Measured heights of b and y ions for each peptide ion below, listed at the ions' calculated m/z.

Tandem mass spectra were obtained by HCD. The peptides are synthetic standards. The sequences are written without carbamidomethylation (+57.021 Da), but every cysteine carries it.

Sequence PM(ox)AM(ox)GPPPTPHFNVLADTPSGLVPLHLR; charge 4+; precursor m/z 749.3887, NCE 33
175.119 37 y1
245.095 4 b2
288.203 6 y2
318.203 17 y5++
425.262 6 y3
463.168 5 b4
520.189 4 b5
538.346 9 y4
544.832 8 y10++
635.399 100 y5
734.467 21 y6
753.847 14 b14++
810.389 6 b15++
845.908 6 b16++
903.421 20 b17++
904.573 15 y8
953.945 19 b18++
991.605 14 y9
1088.657 18 y10
1375.726 5 y26++

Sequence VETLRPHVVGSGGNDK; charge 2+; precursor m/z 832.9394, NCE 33
147.113 25 y1
229.118 31 b2
262.140 38 y2
433.204 30 y4
490.226 38 y5
577.258 26 y6
599.351 100 b5
634.279 97 y7
718.884 64 y14++
733.348 58 y8
759.887 34 b15++
932.531 73 b8
1031.600 100 b9
1066.528 65 y11
1088.621 24 b10
1518.766 26 b15

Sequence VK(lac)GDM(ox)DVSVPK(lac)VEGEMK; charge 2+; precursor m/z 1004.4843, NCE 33
147.113 24 y1
278.153 24 y2
300.192 38 b2
464.217 24 y4
593.260 27 y5
692.328 24 y6
734.303 12 b6
892.444 9 y7
989.497 100 y8
1175.598 28 y10

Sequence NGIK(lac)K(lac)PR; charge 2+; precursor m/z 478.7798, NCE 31
172.072 43 b2
175.119 14 y1
272.172 41 y2
285.156 22 b3
336.706 20 y4++
343.198 2 b5++
393.248 22 y5++
421.758 5 y6++
472.288 47 y3
485.272 1 b4
672.404 100 y4
785.488 8 y5
842.509 6 y6

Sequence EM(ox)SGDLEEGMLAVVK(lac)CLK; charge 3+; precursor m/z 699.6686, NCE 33
147.113 44 y1
260.197 14 y2
277.085 10 b2
536.166 16 b5
649.250 30 b6
778.292 37 b7
907.335 8 b8
964.356 100 b9
1095.397 61 b10
1190.664 9 y10
1477.655 6 b14

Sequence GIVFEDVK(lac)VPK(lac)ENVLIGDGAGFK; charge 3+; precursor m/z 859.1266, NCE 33
147.113 14 y1
171.113 29 b2
240.134 2 y5++
270.181 51 b3
294.181 9 y2
351.203 25 y3
417.250 5 b4
422.240 8 y4
479.261 43 y5
546.292 4 b5
594.288 17 y6
651.310 96 y7
661.319 7 b6
710.378 2 y13++
758.904 58 y14++
760.388 14 b7
764.394 73 y8
808.438 6 y15++
877.478 100 y9
960.504 27 b8
976.546 19 y10
1015.544 3 y18++
1059.572 19 b9
1090.589 26 y11
1219.632 55 y12
1419.748 5 y13
1516.801 36 y14

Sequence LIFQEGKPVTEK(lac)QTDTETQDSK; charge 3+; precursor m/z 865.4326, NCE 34
147.113 41 y1
227.175 78 b2
234.145 39 y2
349.172 30 y3
477.230 18 y4
578.278 46 y5
676.812 34 y11++
707.321 22 y6
808.368 55 y7
889.918 17 y15++
923.395 56 y8
982.476 9 y17++
1012.583 13 b9
1024.443 100 y9
1046.998 11 y18++
1152.501 31 y10
1184.561 21 y20++
1242.673 8 b11
1352.618 31 y11
1481.660 7 y12
1582.708 16 y13
1778.829 32 y15

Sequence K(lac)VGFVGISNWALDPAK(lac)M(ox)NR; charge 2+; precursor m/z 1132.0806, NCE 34
175.119 49 y1
300.192 25 b2
357.213 33 b3
504.282 16 b4
804.403 100 y6
919.430 13 y7
1032.514 15 y8
1103.551 16 y9
1289.631 9 y10
1490.706 18 y12
1660.811 16 y14

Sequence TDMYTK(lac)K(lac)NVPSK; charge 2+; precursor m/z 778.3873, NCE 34
147.113 23 y1
217.082 41 b2
234.145 21 y2
331.198 100 y3
348.122 16 b3
430.266 9 y4
544.309 12 y5
744.425 20 y6
944.541 16 y7
1045.589 32 y8
1208.652 15 y9

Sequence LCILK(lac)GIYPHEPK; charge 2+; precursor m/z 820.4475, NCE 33
147.113 26 y1
244.166 49 y2
373.208 8 y3
510.267 15 y4
570.806 4 y9++
607.320 100 y5
770.383 35 y6
883.467 10 y7
940.489 99 y8
1140.605 61 y9
1253.689 43 y10
1366.773 25 y11

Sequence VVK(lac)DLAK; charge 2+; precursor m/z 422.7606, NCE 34
147.113 37 y1
199.144 11 b2
218.150 20 y2
331.234 33 y3
373.226 8 y6++
446.261 32 y4
514.287 5 b4
646.377 100 y5
745.445 57 y6

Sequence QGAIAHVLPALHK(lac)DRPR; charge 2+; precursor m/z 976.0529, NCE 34
175.119 17 y1
186.087 4 b2
257.124 72 b3
272.172 9 y2
370.208 100 b4
441.246 93 b5
536.319 15 b11++
543.300 5 y4